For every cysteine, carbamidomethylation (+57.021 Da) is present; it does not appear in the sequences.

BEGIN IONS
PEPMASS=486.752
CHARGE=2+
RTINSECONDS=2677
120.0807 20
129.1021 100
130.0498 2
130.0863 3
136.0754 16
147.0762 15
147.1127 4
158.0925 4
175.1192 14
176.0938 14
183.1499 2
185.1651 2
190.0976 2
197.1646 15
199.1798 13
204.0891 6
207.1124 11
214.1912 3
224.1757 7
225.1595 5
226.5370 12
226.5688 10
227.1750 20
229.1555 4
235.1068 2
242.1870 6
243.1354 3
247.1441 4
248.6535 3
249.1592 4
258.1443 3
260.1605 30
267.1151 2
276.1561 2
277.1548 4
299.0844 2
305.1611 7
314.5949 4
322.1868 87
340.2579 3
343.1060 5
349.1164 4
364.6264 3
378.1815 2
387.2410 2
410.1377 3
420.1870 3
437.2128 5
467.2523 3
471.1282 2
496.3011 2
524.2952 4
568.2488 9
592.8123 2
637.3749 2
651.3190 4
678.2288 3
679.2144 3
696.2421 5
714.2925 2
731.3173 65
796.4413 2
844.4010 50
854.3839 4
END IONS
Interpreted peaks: 175.1192 = y1 | 322.1868 = y2 | 437.2128 = y3 | 568.2488 = y4 | 731.3173 = y5 | 844.4010 = y6 | 242.1870 = b2 | 651.3190 = b5 | 158.0925 = y1-NH3 | 305.1611 = y2-NH3 | 420.1870 = y3-NH3 | 714.2925 = y5-NH3 | 224.1757 = b2-H2O | 225.1595 = b2-NH3 | 387.2410 = b3-H2O | 214.1912 = a2 | 249.1592 = LY-CO internal | 277.1548 = LY internal | 410.1377 = YMD internal | 120.0807 = imm F | 136.0754 = imm Y
Assignment: KLYMDFR
P(correct): 99%
Modifications: none; Molecular formula: C45H69N11O11S; Explained intensity: 48%; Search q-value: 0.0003; Source protein: Uncharacterized protein (CBS1_04960, A0ABX5QRW9); Protein positions: 161-167

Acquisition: Species: Fervidobacterium changbaicum. Experimental condition: strain: CBS-1; genome: CP026721. The enzyme used for digestion was trypsin. Spectra were acquired on Orbitrap Exploris 480.